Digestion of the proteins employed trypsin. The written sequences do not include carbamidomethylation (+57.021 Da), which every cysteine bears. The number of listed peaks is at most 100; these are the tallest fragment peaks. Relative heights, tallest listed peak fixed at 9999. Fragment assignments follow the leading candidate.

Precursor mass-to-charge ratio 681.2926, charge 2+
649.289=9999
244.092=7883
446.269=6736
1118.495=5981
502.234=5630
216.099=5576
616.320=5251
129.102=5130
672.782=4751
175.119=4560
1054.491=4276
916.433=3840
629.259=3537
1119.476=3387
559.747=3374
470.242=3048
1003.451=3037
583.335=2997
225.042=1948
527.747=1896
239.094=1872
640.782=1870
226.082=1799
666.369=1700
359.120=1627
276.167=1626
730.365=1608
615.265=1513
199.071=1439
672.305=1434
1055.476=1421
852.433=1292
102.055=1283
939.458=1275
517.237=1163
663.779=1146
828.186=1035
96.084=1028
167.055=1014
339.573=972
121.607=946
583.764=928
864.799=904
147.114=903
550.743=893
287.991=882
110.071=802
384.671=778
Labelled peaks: 649.289: parent-CH4SO^2+ | 244.092: b2 | 446.269: y4 | 1118.495: y10 | 502.234: y9^2+ | 216.099: a2 | 672.782: parent-NH3^2+ | 175.119: y1 | 1054.491: y10-CH4SO | 916.433: y8 | 559.747: y10^2+ | 1003.451: y9 | 583.335: y5 | 527.747: y10-CH4SO^2+ | 226.082: b2-H2O | 666.369: y6-CH4SO | 359.120: b3 | 276.167: y2 | 730.365: y6 | 615.265: y11-H2O^2+ | 852.433: y8-CH4SO | 102.055: imm E | 939.458: y9-CH4SO | 550.743: y10-H2O^2+ | 110.071: imm H
Proposed peptide: NEDSGEM(+15.99)HGLTR
Certainty: very strong, 99%
Elemental formula: C52H84N18O23S | Calculated monoisotopic mass: 1360.5677 Da | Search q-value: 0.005 | Neutral mass: 1360.571 Da